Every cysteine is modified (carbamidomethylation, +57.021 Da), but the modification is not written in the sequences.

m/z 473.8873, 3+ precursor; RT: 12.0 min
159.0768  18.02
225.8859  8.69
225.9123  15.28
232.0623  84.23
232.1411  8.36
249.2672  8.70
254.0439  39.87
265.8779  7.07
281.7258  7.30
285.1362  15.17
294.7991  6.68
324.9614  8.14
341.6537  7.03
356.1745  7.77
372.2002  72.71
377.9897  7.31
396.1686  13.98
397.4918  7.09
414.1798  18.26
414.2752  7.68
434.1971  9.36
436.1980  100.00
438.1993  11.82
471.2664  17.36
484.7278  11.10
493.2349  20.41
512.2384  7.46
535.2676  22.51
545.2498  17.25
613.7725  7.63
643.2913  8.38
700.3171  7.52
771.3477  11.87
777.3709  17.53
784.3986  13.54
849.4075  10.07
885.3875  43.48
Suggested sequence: GTEFHAGANVGM[Oxidation]GR
Match probability: 99%
Modified residues: oxidation on M12; Precursor mass error: +2.8 ppm; Intensity explained: 61%; Bond coverage: 7 of 13; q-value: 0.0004; Observed mass: 1418.640 Da; Residues the ladder does not order: G1-T2, E3-F4, H5-A6, G7-A8, G11-M12, G13-R14
Fragment assignments: [(159.0768, "b2"), (232.1411, "y2"), (285.1362, "FH internal"), (341.6537, "b7-H2O++"), (356.1745, "FHA internal"), (372.2002, "y4-CH4SO"), (396.1686, "EFH-H2O internal"), (414.1798, "EFH internal"), (434.1971, "b9-H2O++"), (436.1980, "y4"), (471.2664, "y5-CH4SO"), (484.7278, "y10-NH3++"), (493.2349, "y10++"), (512.2384, "b11-H2O++"), (535.2676, "y5"), (643.2913, "b6"), (771.3477, "b8"), (777.3709, "y8"), (885.3875, "b9")]

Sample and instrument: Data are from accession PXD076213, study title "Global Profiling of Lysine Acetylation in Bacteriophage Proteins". Proteolytic enzyme: trypsin. Mass spectrometer: Q Exactive HF. Fragmentation method: HCD.